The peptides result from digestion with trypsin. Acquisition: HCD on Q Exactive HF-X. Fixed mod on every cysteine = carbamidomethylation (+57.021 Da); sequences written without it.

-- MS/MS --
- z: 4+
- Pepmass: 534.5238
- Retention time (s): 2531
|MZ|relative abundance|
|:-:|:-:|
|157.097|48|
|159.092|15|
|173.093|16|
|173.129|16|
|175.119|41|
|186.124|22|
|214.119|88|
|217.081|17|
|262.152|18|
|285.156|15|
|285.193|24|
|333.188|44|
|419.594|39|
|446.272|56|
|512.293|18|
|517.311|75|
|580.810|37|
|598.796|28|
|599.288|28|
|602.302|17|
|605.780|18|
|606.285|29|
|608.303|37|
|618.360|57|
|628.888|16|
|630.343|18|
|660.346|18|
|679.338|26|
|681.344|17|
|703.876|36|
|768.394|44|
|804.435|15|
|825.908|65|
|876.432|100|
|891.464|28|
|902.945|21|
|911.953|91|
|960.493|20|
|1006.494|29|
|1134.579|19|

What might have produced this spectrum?
1. VGGVATDESGKKDSWTALASR - 0.99

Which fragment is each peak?
157.097 b2, 159.092 Imm-W, 173.093 internal AT, 175.119 y1, 186.124 a3, 214.119 b3, 217.081 internal TD, 262.152 y2, 285.156 internal GGVA, 333.188 y3, 446.272 y4, 517.311 y5, 608.303 y17+++, 618.360 y6, 679.338 y20+++, 703.876 y13++, 768.394 y14++, 804.435 y7, 825.908 y15++, 876.432 y16++, 891.464 y8, 902.945 y17-H2O++, 911.953 y17++, 1006.494 y9, 1134.579 y10

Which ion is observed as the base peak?
At m/z 876.432 the ion is y16++, which denotes the last 16 residues (TDESGKKDSWTALASR), charge 2+.

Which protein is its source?
DEP domain-containing protein (Esi_0120_0001, D7FIE7), residues 107 to 127.

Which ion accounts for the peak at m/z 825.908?
The ion y15++ accounts for m/z 825.908: the last 15 residues (DESGKKDSWTALASR), charge 2+.